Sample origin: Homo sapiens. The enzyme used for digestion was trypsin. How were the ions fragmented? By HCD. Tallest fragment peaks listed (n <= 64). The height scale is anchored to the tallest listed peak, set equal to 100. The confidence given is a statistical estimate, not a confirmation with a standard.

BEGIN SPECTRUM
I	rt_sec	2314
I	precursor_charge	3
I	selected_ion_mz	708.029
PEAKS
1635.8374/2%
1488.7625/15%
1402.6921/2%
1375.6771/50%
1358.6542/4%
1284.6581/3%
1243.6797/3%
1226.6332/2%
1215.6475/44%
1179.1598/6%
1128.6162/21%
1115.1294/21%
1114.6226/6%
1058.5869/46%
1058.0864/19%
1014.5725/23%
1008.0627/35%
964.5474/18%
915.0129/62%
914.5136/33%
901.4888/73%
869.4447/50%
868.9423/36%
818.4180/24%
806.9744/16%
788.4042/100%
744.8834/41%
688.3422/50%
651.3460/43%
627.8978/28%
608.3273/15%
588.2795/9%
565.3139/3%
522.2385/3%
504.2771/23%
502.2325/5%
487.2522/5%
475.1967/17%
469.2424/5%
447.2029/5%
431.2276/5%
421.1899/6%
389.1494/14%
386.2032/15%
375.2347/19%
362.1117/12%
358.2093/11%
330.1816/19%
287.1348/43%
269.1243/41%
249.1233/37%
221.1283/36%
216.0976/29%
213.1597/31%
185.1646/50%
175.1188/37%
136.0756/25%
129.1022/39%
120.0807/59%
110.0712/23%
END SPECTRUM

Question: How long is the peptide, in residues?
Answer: Number of residues: 18.

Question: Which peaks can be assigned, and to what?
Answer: imm(H) (110.0712), imm(F) (120.0807), y1 (175.1188), internal-SQ (216.0976), internal-TF-CO (221.1283), internal-TF (249.1233), b3-H2O (269.1243), b3 (287.1348), y3-NH3 (358.2093), internal-C[Carbamidomethyl]SN (362.1117), y3 (375.2347), b4 (386.2032), internal-FLC[Carbamidomethyl] (421.1899), b5-H2O (469.2424), internal-LC[Carbamidomethyl]SN (475.1967), b5 (487.2522), y4 (504.2771), internal-TFLC[Carbamidomethyl] (522.2385), y10++ (608.3273), y5 (651.3460), y11++ (688.3422), y12++ (744.8834), y6 (788.4042), y13++ (818.4180), y14++ (868.9423), y14++ isotope (869.4447), y7 (901.4888), y8 (1014.5725), y9 (1128.6162), y10 (1215.6475), y11-NH3 (1358.6542), y11 (1375.6771), y12 (1488.7625), y13 (1635.8374)

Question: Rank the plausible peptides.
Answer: ASQVTFLC[Carbamidomethyl]SNIIHFESLR
Probability correct: 99%

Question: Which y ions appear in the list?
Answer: y1, y3, y4, y5, y6, y7, y8, y9, y10, y11, y12, y13 and y14.